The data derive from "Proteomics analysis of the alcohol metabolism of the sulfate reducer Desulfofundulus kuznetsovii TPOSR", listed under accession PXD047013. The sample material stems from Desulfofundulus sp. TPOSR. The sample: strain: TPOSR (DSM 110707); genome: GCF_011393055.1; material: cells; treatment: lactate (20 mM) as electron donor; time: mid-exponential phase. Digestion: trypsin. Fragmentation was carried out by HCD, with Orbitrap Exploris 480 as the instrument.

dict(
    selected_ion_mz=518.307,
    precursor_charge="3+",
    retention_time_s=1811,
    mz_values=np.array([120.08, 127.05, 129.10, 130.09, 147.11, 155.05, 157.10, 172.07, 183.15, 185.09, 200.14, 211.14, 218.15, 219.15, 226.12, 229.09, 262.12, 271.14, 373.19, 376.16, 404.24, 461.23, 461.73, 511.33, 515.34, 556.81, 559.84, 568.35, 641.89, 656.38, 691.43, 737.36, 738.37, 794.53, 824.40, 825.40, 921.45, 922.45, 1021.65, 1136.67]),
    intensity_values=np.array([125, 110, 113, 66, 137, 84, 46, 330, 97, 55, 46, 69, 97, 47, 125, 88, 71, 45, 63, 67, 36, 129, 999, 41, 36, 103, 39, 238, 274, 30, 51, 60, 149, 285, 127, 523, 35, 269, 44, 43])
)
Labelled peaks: 147.11 = y(1)+ +K; 218.15 = y(2)+ +A; 794.53 = y(7)+; 1021.65 = y(9)+ +NI; 511.33 = y(9)++; 568.35 = y(10)++ +N; 641.89 = y(11)++ +F; 691.43 = y(12)++ +V; 172.07 = b(2)+ +GN; 271.14 = b(3)+ +V; 129.10 = y(1)-H2O+; 130.09 = y(1)-NH3+; 200.14 = y(2)-H2O+; 559.84 = y(10)-NH3++; 155.05 = b(2)-NH3+; 376.16 = int. FNN; 120.08 = imm(F)
Possible peptides:
#1 GNVFNNIPRPLLAK [0.99]
Share of listed intensity explained: 39%
Measured neutral mass: 1551.899 Da